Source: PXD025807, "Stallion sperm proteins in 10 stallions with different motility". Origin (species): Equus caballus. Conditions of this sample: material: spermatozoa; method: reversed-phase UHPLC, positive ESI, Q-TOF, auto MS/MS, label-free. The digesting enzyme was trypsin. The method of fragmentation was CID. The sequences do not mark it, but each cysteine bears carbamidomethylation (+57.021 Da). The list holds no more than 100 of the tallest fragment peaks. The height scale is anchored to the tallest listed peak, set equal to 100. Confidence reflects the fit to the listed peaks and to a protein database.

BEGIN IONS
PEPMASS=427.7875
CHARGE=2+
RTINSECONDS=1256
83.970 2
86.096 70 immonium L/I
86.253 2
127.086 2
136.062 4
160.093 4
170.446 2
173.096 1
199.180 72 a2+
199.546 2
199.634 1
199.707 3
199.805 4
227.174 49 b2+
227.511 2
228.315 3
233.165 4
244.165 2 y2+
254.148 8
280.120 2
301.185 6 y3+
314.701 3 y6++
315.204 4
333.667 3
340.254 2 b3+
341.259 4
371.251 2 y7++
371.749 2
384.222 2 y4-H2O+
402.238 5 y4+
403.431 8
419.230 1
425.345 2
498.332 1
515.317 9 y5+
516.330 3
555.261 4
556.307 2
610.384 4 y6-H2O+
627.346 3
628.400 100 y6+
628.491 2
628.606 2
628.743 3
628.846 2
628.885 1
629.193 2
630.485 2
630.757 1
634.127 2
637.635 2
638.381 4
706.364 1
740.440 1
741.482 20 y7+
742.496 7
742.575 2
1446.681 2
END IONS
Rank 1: LLLLTGPK
ID confidence: very strong, 99%
PTMs: none
Calculated mass: 853.5637 Da
Bonds covered: 6 of 7
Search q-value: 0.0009
From protein: Zonadhesin (ZAN, A0A9L0S0J2)
Residues: 171-178
Protein's organism: Equus caballus
Order not shown by the fragments: P7-K8